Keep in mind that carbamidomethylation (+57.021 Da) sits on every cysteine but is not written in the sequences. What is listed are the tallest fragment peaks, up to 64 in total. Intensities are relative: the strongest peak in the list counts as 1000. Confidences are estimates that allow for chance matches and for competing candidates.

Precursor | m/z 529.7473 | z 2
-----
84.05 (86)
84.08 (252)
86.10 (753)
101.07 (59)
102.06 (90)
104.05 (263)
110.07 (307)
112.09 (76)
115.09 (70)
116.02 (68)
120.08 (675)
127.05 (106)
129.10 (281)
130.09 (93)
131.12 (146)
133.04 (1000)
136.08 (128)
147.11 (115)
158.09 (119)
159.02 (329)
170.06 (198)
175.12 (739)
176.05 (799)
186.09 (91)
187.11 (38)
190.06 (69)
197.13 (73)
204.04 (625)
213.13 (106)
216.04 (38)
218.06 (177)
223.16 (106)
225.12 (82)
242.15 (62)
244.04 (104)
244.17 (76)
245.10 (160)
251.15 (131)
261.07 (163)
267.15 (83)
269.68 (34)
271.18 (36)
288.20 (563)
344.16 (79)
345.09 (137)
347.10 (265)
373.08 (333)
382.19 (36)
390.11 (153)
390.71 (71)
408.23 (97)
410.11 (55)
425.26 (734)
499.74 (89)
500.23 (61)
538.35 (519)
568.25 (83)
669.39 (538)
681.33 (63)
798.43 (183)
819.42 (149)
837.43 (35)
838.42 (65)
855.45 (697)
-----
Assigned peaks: y1 +R at 175.12; y2 +I at 288.20; y3 +H at 425.26; y4 +L at 538.35; y4(2+) at 269.68; y5 +M at 669.39; y6 +E at 798.43; y7 +G at 855.45; b1 +(carb)-C at 204.04; b2 +G at 261.07; b3 +E at 390.11; y1-NH3 at 158.09; y2-NH3 at 271.18; y3-NH3 at 408.23; y6-H2O(2+) at 390.71; y7-H2O at 837.43; y7-NH3 at 838.42; a1 at 176.05; internal LH-CO at 223.16; internal LH at 251.15; internal MLH at 382.19; Imm-E-H2O at 84.05; Imm-L/I at 86.10; Imm-E at 102.06; Imm-M at 104.05; Imm-H at 110.07; Imm-R-NH3 at 112.09; Imm-C(cam) at 133.04
Possible identities: {"(carb)-CGEMLHIR": "99%"}
PTMs: carbamylation on the N-terminus | Calculated monoisotopic mass: 1057.4797 Da | Mass error: +0.3 ppm | Intensity explained: 64% | Protein: Aquaporin-3 (AQP3, Q92482) | Protein positions: 11-18 | Species: Homo sapiens | Neutral mass: 1057.480 Da | Stretches of unproven order: none

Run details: The sample material stems from Homo sapiens. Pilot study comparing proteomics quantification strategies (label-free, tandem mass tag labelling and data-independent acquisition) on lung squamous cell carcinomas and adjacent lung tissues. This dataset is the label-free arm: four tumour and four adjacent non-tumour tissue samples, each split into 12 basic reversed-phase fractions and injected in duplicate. The sample: material: lung tissue; clinical group: lung squamous cell carcinoma tumor; method: label-free LC-MS/MS, Q Exactive, basic reversed-phase fractionation; fraction: bRPLC fraction 07. The peptides come from proteins digested with trypsin. Peptides were fragmented with HCD.